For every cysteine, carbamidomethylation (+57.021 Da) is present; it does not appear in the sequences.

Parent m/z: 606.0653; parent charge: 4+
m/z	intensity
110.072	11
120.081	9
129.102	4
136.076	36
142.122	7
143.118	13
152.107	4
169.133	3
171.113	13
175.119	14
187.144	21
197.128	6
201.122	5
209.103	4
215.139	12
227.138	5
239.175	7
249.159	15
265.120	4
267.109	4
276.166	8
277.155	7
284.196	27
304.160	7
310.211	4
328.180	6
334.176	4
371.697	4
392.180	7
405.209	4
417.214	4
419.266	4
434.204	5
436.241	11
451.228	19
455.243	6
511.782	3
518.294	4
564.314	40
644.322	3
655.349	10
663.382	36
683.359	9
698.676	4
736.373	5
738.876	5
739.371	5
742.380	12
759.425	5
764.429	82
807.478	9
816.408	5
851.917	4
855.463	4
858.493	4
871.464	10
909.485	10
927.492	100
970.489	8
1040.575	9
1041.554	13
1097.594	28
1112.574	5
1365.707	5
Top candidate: LTLYDIAHT(fo)PGVAADLSHIETR
Assignment confidence: fairly high, 90%
Modified residues: formylation on T9; Formula: C107H169N29O35; Calculated mass: 2420.2336 Da; Precursor error: -0.6 ppm; Explained intensity: 55%; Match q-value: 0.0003; Observed mass: 2420.232 Da
Matched peaks: imm. H = 110.072, imm. Y = 136.076, int(VA-CO) = 143.118, int(VA) = 171.113, y1 = 175.119, a2 = 187.144, b2-H2O = 197.128, int(LS) = 201.122, int(AH) = 209.103, b2 = 215.139, int(LY-CO) = 249.159, int(HT(fo)) = 267.109, y2 = 276.166, int(LY) = 277.155, b3-H2O = 310.211, y5++ = 328.180, y6++ = 371.697, int(LYD) = 392.180, y3 = 405.209, int(IAHT(fo)) = 451.228, b8-H2O++ = 455.243, y4 = 518.294, y18+++ = 644.322, y5 = 655.349, y13++ = 683.359, y19+++ = 698.676, y20+++ = 736.373, y14-H2O++ = 738.876, y14-NH3++ = 739.371, y6 = 742.380, y15++ = 816.408, y16++ = 851.917, y7 = 855.463, b8-H2O = 909.485, b8 = 927.492, y8 = 970.489, y10 = 1112.574, y13 = 1365.707

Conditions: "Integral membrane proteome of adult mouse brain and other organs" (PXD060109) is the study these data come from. organism=Mus musculus. Sample details: genotype: wild type; material: heart; extract: integral membrane fraction (carbonate-extracted); time: adult. Protease for the digest: trypsin.